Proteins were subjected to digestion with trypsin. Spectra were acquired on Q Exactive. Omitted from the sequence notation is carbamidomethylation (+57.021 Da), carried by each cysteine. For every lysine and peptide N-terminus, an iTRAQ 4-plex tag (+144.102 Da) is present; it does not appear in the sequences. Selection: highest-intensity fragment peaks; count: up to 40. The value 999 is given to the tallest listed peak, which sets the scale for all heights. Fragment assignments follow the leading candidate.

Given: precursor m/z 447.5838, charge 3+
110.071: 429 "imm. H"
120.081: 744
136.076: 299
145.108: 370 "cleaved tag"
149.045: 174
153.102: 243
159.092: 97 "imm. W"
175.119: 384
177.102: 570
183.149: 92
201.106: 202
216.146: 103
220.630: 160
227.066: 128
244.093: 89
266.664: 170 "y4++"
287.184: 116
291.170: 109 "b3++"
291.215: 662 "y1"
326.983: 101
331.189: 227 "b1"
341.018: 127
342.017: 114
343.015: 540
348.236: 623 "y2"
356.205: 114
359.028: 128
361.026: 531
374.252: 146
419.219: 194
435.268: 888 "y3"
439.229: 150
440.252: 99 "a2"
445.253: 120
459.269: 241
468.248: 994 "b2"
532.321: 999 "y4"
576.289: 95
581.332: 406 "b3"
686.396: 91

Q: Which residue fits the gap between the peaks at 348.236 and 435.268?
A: The gap comes to 87.032. The residue that fits is serine (S), residue mass 87.032.

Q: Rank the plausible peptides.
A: WHIPMPSGK (0.99)

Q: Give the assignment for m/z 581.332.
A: m/z 581.332 is due to b3, that is, the first 3 residues (WHI), charge 1+.

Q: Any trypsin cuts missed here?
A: None present.

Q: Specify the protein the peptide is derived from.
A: Transmembrane protein 87A (Tmem87a, Q8BXN9), residues 42 to 50.